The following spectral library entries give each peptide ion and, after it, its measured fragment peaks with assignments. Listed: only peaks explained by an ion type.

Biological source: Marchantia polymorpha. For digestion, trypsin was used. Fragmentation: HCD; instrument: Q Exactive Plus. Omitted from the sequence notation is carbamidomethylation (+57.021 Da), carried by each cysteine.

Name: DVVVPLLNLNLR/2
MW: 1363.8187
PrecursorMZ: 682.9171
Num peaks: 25
171.148 33 internal VV-CO
175.118 32 y1
183.148 54 internal PL-CO
187.106 165 a2
197.128 14 internal VP
199.144 27 internal VV
200.138 10 internal LN-CO
211.143 57 internal PL
215.101 494 b2
228.132 11 internal LN
286.174 15 a3
314.169 565 b3
324.226 14 internal PLL
402.244 13 y3
413.238 47 b4
476.797 205 y8++
515.332 12 y4
526.333 25 y9++
629.370 59 y5
742.453 93 y6
855.534 45 y7
935.564 24 y8-NH3
952.588 999 y8
1051.661 96 y9
1150.730 40 y10
Match confidence: firm

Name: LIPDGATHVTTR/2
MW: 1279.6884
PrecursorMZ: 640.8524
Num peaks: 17
110.072 36 immonium H
158.092 31 y1-NH3
175.118 109 y1
199.180 272 a2
227.175 36 b2
276.166 35 y2
377.212 33 y3
421.726 114 y8++
476.283 33 y4
479.241 75 y9++
518.760 89 y10-H2O++
527.767 999 y10++
613.337 55 y5
714.378 58 y6
842.439 80 y8
957.464 73 y9
1054.527 300 y10
Match confidence: firm